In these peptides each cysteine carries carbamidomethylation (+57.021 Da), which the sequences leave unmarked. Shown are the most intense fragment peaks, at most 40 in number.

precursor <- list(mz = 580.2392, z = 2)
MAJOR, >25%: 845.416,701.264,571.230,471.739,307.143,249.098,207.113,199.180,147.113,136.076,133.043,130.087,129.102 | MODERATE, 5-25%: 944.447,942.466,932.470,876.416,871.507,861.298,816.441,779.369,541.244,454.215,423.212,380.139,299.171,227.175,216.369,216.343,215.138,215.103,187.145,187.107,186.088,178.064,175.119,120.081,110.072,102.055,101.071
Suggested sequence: QGLCCSFCK
Posterior probability: 99%
Chemical formula: C46H74N14O15S3; Monoisotopic mass: 1158.4620 Da; Share of listed intensity explained: 40%; Cleavages seen: 7 of 8; Species: Homo sapiens; Measured neutral mass: 1158.464 Da; Residues whose order the peaks leave open: Q1-G2
Ions assigned:
ion	m/z
y1-H2O	129.10
y1	147.11
immonium C(cam)	133.04
y2	307.14
y1-NH3	130.09
precursor-H2O^2+	571.23
y5	701.26
a1	101.07
y6	861.30
y4	541.24
immonium F	120.08
b2	186.09
b3	299.17
y3	454.22

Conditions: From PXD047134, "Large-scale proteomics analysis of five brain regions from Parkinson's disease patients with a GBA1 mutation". Sample: Homo sapiens. Recorded for this sample: material: brain tissue; clinical group: idiopathic Parkinson's disease. enzyme=trypsin. The fragmentation method was HCD, and the measurements were made on Q Exactive HF.